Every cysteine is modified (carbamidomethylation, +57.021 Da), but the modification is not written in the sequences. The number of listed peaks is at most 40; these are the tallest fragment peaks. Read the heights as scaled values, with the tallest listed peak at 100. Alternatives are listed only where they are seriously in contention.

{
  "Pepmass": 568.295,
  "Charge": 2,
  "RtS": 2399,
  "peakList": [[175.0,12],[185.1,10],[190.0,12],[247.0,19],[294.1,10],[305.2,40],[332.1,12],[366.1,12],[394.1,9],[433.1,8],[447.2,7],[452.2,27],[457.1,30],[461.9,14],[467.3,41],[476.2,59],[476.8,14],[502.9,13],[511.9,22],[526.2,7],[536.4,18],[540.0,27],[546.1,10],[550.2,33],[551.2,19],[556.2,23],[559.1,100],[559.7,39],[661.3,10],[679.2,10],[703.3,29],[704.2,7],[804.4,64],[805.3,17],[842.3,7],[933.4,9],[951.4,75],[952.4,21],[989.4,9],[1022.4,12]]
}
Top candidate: LAM(ox)TFVYFK (confidence 99%)
Explained intensity: 65% | Cleavages seen: 8 of 8 | Precursor neutral mass: 1134.575 Da | Residues the ladder does not order: none
What each peak is: 185.1 is b2, 294.1 is y2, 332.1 is b3, 433.1 is b4, 457.1 is y3, 467.3 is y7-H2O++, 476.2 is y7++, 502.9 is y8-H2O++, 511.9 is y8++, 556.2 is y4, 559.1 is prec-H2O++, 661.3 is b6-H2O, 679.2 is b6, 703.3 is y5, 704.2 is y5 isotope, 804.4 is y6, 805.3 is y6 isotope, 842.3 is b7, 933.4 is y7-H2O, 951.4 is y7, 952.4 is y7 isotope, 989.4 is b8, 1022.4 is y8

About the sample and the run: Recorded for this sample: run type: standard; material: synthetic tryptic peptide pool. Instrument and fragmentation method: Orbitrap Fusion ETD, CID. Fragment m/z values are accurate only to about 0.5. These are synthetic peptides, not a digest.